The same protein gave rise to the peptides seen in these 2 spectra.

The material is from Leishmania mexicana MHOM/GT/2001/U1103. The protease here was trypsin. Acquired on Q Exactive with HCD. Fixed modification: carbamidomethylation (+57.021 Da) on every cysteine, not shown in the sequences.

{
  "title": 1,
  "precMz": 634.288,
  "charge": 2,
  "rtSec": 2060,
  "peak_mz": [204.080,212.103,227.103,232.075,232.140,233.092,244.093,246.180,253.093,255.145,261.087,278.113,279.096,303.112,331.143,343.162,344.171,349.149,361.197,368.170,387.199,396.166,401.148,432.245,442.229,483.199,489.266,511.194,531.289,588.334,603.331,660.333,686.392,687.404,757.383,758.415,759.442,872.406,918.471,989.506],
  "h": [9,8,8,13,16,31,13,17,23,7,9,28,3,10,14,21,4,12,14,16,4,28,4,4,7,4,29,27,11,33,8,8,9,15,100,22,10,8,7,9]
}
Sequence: (pyro)-QFHDPEVAEGR (confident, 99%)
Identified fragments:
  232.140 y2
  531.289 y5
  660.333 y6
  757.383 y7
  872.406 y8
  396.166 b3
  511.194 b4
  368.170 a3
  483.199 a4

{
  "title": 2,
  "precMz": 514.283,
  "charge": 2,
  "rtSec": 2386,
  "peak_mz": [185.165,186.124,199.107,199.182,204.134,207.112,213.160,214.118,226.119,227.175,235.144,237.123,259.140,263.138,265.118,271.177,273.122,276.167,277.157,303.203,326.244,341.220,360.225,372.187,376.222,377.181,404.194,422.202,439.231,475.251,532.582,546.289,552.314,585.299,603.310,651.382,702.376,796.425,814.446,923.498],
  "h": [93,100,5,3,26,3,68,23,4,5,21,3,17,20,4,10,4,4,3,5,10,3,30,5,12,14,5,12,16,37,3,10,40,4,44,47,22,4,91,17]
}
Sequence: NVYVIYTR (confident, 99%)
Identified fragments:
  276.167 y2
  439.231 y3
  552.314 y4
  651.382 y5
  814.446 y6
  214.118 b2
  377.181 b3
  259.140 y2-NH3
  422.202 y3-NH3
  186.124 a2
  185.165 int. VI-CO
  213.160 int. VI
  235.144 int. VY-CO
  237.123 int. YT-CO
  263.138 int. VY
  265.118 int. YT
  277.157 int. IY
  376.222 int. YVI

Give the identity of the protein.
H(+)-exporting diphosphatase (LMXM_30_1220, E9B1S0).

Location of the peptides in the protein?
NVYVIYTR (110-117), QFHDPEVAEGR (648-658).

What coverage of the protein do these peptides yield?
In residues: 19 of 802, or 2%.